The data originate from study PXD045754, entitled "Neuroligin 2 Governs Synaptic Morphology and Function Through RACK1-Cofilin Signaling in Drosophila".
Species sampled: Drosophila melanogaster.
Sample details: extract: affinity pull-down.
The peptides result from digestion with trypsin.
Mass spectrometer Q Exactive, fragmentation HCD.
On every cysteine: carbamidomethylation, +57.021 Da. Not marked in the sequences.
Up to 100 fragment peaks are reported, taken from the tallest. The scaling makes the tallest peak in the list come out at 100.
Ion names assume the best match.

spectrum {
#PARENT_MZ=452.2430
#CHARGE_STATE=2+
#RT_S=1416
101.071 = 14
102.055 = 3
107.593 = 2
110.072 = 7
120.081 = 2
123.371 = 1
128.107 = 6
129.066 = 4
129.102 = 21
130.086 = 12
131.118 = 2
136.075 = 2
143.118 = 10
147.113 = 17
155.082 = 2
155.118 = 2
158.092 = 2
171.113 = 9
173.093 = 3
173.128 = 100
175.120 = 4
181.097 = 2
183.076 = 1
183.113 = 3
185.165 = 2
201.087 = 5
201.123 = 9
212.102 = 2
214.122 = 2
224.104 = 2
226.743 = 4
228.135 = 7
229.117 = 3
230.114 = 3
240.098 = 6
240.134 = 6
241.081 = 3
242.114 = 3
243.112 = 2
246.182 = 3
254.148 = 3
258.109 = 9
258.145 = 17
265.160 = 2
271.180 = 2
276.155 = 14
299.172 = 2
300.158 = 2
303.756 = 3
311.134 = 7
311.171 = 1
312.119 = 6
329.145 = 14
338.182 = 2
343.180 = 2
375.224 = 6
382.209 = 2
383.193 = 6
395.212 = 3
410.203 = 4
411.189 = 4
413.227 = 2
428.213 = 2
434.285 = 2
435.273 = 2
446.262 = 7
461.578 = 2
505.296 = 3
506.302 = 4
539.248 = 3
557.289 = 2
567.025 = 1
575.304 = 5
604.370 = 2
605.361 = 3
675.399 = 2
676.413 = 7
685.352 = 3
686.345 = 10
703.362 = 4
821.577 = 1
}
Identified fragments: 147.11 = y1+, 276.16 = y2+, 375.22 = y3+, 446.26 = y4+, 575.30 = y5+, 703.36 = y6+, 201.12 = b2+, 129.10 = y1-H2O+, 130.09 = y1-NH3+, 258.15 = y2-H2O+, 557.29 = y5-H2O+, 685.35 = y6-H2O+, 343.18 = y6-H2O++, 183.11 = b2-H2O+, 311.17 = b3-H2O+, 173.13 = a2+, 143.12 = internal AV-CO, 171.11 = internal AV, 173.09 = internal EA-CO, 183.08 = internal EA-H2O, 201.09 = internal EA, 229.12 = internal VE, 230.11 = internal QE-CO, 240.10 = internal QE-H2O, 258.11 = internal QE, 300.16 = internal EAV, 311.13 = internal QEA-H2O, 329.15 = internal QEA, 428.21 = internal QEAV, 101.07 = Q immonium, 102.06 = E immonium
Leading candidate: SLQEAVEK
Probability: 99%
Calculated mass: 902.4709 Da
Error: +0.6 ppm
Share of listed intensity explained: 66%
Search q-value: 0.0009
Protein match: LD24471p (LD24471, O77477)
Protein positions: 277-284
Stretches of unproven order: S1-L2
Likely co-fragmented peptide: GAVAVGTTVK (2+, m/z 451.77): 129.07 = b2+, 228.14 = b3+, 246.18 = y2+, 299.17 = b4+, 505.30 = y5+, 604.37 = y6+, 675.40 = y7+